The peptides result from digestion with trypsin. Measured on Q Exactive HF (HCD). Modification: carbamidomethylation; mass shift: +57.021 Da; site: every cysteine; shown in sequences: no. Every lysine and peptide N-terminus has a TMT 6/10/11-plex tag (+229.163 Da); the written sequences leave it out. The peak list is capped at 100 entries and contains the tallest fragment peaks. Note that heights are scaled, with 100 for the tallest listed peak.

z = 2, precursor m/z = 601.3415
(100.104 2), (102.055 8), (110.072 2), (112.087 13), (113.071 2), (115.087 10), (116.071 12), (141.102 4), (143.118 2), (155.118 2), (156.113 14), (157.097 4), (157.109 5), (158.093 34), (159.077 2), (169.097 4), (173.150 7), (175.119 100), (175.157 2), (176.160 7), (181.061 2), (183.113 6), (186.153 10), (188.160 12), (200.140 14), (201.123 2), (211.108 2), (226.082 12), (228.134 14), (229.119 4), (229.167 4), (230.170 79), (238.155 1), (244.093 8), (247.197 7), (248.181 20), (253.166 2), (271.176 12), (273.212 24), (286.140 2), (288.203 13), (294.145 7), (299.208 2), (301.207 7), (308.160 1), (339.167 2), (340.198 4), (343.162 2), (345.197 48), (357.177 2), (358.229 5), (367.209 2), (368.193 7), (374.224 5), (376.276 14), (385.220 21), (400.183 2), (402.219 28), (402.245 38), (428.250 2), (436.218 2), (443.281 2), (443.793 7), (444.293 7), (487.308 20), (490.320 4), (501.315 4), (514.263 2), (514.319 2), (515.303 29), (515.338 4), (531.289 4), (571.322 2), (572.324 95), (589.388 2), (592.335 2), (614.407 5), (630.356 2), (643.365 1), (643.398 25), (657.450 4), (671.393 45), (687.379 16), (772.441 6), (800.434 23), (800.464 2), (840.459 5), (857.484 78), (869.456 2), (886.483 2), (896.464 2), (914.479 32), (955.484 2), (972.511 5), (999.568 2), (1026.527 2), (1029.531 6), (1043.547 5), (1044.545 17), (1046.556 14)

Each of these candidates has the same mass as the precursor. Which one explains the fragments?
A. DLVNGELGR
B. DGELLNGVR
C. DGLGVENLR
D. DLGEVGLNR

The answer is C.

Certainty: 99%
Labelled peaks: imm E = 102.055, imm R-NH3 = 112.087, internal GV = 157.097, y(1)-H2O = 157.109, y(1)-NH3 = 158.093, y(1) = 175.119, internal NL-CO = 200.140, internal VE-CO = 201.123, internal VE-H2O = 211.108, internal EN-H2O = 226.082, internal NL = 228.134, internal VE = 229.119, intact tag = 230.170, internal EN = 244.093, y(2)-NH3 = 271.176, internal GVE = 286.140, y(2) = 288.203, internal ENL-H2O = 339.167, internal VEN = 343.162, b(1) = 345.197, internal ENL = 357.177, a(2) = 374.224, y(3)-NH3 = 385.220, internal GVEN = 400.183, b(2) = 402.219, y(3) = 402.245, a(3) = 487.308, y(4)-NH3 = 514.263, b(3) = 515.303, y(4) = 531.289, b(4) = 572.324, parent-H2O++ = 592.335, y(5) = 630.356, a(5) = 643.398, b(5) = 671.393, y(6) = 687.379, a(6) = 772.441, b(6) = 800.434, y(7) = 800.464, y(8)-NH3 = 840.459, y(8) = 857.484, a(7) = 886.483, b(7)-H2O = 896.464, b(7) = 914.479